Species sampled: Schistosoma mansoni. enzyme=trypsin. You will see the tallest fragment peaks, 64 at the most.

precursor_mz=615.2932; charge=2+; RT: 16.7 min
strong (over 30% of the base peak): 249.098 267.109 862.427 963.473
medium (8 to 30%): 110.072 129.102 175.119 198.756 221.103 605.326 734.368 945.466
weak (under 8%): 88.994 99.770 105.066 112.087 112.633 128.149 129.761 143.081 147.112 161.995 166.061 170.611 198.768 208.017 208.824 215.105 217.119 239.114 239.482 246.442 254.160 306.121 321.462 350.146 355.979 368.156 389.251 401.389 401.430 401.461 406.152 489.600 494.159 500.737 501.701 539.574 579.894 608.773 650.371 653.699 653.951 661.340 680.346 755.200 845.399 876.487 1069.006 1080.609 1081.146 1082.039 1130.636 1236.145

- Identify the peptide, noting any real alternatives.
  #1 EHTQESETLR - 99%

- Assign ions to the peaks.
  110.07	Imm-H
112.09	Imm-R-NH3
175.12	y1
239.11	a2
249.10	b2-H2O
267.11	b2
350.15	b3-H2O
368.16	b3
389.25	y3
605.33	y5
734.37	y6
845.40	y7-NH3
862.43	y7
945.47	y8-H2O
963.47	y8

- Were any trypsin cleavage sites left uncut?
  No missed sites.

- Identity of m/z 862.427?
  The m/z 862.427 peak is y7, meaning the last 7 residues (QESETLR), charge 1+.